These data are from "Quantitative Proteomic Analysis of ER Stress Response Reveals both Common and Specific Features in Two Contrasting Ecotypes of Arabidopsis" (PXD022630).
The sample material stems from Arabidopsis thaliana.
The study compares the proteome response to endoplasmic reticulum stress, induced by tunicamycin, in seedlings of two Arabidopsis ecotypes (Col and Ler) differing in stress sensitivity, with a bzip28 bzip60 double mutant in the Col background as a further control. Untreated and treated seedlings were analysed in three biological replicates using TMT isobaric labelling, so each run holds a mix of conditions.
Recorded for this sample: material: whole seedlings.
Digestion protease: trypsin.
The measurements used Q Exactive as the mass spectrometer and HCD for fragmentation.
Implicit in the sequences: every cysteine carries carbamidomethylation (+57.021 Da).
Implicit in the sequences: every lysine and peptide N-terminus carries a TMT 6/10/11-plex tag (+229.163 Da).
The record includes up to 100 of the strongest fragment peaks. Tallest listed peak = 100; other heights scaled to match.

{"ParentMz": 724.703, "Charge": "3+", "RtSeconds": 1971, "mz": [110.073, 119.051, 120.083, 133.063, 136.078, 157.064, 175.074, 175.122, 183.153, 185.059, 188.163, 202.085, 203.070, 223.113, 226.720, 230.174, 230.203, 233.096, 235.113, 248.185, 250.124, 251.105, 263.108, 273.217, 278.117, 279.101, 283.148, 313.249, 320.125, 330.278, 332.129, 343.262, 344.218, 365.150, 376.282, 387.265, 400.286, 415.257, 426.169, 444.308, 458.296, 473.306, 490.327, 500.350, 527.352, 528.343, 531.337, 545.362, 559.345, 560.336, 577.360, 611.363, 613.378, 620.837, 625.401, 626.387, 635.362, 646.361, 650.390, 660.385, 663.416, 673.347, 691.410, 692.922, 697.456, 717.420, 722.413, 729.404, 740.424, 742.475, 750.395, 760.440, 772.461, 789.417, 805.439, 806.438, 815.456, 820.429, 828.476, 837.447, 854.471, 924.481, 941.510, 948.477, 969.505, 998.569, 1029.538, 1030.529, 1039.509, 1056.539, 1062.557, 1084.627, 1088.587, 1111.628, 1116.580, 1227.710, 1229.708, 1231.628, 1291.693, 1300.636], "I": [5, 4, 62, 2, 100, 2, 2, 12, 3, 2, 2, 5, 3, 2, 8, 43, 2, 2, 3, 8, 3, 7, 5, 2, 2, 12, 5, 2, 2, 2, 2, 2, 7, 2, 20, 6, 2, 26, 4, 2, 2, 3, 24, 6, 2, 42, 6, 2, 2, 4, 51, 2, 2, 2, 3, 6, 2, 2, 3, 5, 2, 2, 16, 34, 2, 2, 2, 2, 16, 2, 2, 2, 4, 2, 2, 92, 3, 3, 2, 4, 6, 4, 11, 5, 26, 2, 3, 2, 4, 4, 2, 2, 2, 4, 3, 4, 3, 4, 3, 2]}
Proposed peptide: NAIYDYFDSNYSNK
Probability correct: 99%
PTMs: only the fixed ones; Formula: C93[13C]8H144N20[15N]2O31; Matched intensity: 76%; Backbone bonds with an ion: 13 of 13
Fragment annotation: 120.083 is imm. F, 136.078 is imm. Y, 175.074 is internal DS-CO, 185.059 is internal DS-H2O, 202.085 is internal SN, 203.070 is internal DS, 223.113 is internal YS-CO, 230.174 is whole tag, 233.096 is internal YS-H2O, 235.113 is internal FD-CO, 250.124 is internal NY-CO, 251.105 is internal YS, 263.108 is internal FD, 278.117 is internal NY, 279.101 is internal YD, 344.218 is b1, 365.150 is internal SNY, 376.282 is y1, 387.265 is a2, 415.257 is b2, 426.169 is internal DYF, 490.327 is y2, 500.350 is a3, 528.343 is b3, 559.345 is y3-H2O, 560.336 is y3-NH3, 577.360 is y3, 663.416 is a4, 691.410 is b4, 722.413 is y4-H2O, 740.424 is y4, 789.417 is b5-NH3, 806.438 is b5, 837.447 is y5-NH3, 854.471 is y5, 924.481 is y6-NH3, 941.510 is y6, 969.505 is b6, 1039.509 is y7-NH3, 1056.539 is y7, 1088.587 is a7, 1116.580 is b7, 1300.636 is b9-H2O